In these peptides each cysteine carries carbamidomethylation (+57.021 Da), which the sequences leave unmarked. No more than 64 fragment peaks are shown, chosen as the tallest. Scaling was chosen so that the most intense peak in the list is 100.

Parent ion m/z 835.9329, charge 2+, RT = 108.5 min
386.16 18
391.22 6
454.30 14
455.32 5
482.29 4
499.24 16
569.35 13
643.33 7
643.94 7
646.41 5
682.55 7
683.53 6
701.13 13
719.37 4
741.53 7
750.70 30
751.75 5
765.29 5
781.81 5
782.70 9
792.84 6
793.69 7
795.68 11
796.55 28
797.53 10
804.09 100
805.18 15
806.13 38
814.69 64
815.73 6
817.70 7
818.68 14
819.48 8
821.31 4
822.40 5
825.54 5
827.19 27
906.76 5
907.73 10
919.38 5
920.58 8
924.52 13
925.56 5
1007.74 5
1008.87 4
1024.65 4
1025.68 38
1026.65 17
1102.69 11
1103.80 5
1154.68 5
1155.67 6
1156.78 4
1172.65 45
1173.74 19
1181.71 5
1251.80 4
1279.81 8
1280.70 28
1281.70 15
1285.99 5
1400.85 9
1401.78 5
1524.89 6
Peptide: (carb)-QVDIFTQNIDGLHK
Estimated probability: 0.90
Formula: C73H115N21O24 | Calculated mass: 1669.8424 Da | Error: +5.3 ppm | Explained intensity: 46% | Backbone bonds with an ion: 11 of 13 | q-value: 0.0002 | Protein: NAD-dependent protein deacetylase (cobB, O07595) | Protein positions: 94-107 | Residues whose order the peaks leave open: G11-H13
Ions assigned: 1172.65 y10, 1025.68 y9, 750.70 y13²⁺, 796.55 y7, 827.19 precursor-H2O²⁺, 1173.74 y10 iso1, 386.16 b3, 1026.65 y9 iso1, 499.24 b4, 454.30 y4, 701.13 y12²⁺, 569.35 y5, 924.52 y8, 1102.69 b9, 797.53 y7 iso1, 1400.85 y12, 643.33 y11²⁺, 682.55 y6, 1524.89 b13, 1155.67 y10-NH3, 1154.68 y10-H2O, 1401.78 y12 iso1, 455.32 y4 iso1, 1103.80 b9 iso1, 925.56 y8 iso1, 646.41 b5, 482.29 b4-NH3, 1156.78 y10-NH3 iso1, 719.37 a6

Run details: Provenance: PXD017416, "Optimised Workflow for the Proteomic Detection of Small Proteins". Sampled organism(s): Bacillus subtilis subsp. subtilis str. 168. Conditions of this sample: strain: 168 trp+; material: cells; extract: Lys-C digest; method: LTQ Orbitrap Elite, CID. Fragmentation type: CID. Expect fragment mass errors of up to 0.5 m/z.